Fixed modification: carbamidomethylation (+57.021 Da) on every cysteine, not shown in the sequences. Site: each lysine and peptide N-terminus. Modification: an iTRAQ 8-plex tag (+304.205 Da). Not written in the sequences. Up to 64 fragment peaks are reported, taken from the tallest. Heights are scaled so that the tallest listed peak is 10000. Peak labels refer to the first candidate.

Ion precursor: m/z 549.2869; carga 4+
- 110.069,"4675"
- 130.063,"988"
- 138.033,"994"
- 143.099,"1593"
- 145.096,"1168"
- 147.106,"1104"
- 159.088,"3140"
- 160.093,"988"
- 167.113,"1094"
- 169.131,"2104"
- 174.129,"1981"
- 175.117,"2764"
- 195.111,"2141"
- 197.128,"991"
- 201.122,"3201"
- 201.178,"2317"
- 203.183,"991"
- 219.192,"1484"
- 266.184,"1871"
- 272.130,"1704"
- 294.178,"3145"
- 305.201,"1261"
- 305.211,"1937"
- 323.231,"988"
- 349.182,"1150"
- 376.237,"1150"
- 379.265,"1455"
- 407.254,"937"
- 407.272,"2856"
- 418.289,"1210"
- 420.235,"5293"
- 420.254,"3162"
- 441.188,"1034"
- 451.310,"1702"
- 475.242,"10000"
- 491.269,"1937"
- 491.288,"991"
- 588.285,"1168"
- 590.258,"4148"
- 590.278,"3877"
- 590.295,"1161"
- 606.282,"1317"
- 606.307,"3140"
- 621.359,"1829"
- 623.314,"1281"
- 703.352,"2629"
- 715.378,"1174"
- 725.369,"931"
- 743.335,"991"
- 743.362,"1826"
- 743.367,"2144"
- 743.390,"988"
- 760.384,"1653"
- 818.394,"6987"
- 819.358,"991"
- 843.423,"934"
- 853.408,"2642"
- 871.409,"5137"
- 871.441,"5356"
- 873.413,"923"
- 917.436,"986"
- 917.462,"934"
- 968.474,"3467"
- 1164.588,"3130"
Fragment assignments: H immonium = 110.069, y1 = 175.117, internal PP = 195.111, internal PV = 197.128, y2-NH3 = 272.130, cleaved tag = 305.211, b1 = 420.235, y3 = 475.242, b2 = 491.269, b3-H2O = 588.285, y4 = 590.278, b3 = 606.307, internal PPVLVD = 621.359, y5 = 703.352, b4 = 743.362, y6 = 818.394, y14-H2O++ = 843.423, b5-H2O = 853.408, b5 = 871.409, y7 = 917.436, b6 = 968.474, b8 = 1164.588
Peptide call: N[Deamidated]AN[Deamidated]HQPPVLVDLDWNR
Confidence in the match: 0.99
Modifications: deamidation on N1 and deamidation on N3
Matched intensity: 50%
Backbone bonds with an ion: 13 of 15
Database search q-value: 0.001
Neutral mass: 2193.118 Da

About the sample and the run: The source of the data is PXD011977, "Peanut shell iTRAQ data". This one is from Arachis hypogaea. Recorded for this sample: run type: fraction series; material: shell; extract: high-pH reversed-phase peptide fraction; itraq channels: mixed treatment conditions. enzyme=trypsin. The experiment used TripleTOF 5600 as its mass spectrometer.